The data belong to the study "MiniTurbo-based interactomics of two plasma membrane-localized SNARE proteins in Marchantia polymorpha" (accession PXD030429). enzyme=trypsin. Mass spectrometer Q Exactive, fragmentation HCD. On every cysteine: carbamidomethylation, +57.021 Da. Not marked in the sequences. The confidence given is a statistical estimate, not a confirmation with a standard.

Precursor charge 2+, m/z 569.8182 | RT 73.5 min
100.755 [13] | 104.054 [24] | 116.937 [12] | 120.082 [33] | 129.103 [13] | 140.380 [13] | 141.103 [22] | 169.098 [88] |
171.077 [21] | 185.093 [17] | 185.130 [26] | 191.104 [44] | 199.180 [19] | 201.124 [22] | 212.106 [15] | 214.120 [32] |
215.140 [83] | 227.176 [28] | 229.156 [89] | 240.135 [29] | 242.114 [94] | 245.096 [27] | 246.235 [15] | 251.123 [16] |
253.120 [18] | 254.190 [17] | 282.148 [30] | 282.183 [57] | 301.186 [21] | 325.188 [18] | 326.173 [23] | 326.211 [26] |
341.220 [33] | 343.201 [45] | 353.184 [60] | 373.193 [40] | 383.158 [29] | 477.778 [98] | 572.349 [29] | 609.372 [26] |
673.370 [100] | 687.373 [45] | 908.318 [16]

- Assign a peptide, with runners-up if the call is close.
  (+42.01)-AAPALPM(+15.99)KPGK
Probability correct: 0.95
Competing matches: n/a

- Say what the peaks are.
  [(301.186, "y3"), (673.370, "y6"), (477.778, "y9^2+"), (185.093, "b2"), (282.148, "b3"), (353.184, "b4"), (129.103, "y1-H2O"), (609.372, "y6-CH4SO"), (325.188, "a4"), (240.135, "int(APA)"), (282.183, "int(PAL)"), (373.193, "int(PM(+15.99)K)"), (104.054, "immonium M")]

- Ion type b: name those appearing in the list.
  b2, b3 and b4.

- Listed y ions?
  y3, y6 and y9.

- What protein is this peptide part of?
  Small ribosomal subunit protein uS10 domain-containing protein (AXG93_4009s1220, A0A176W3L7), residues 2 to 12.

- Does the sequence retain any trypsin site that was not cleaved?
  None.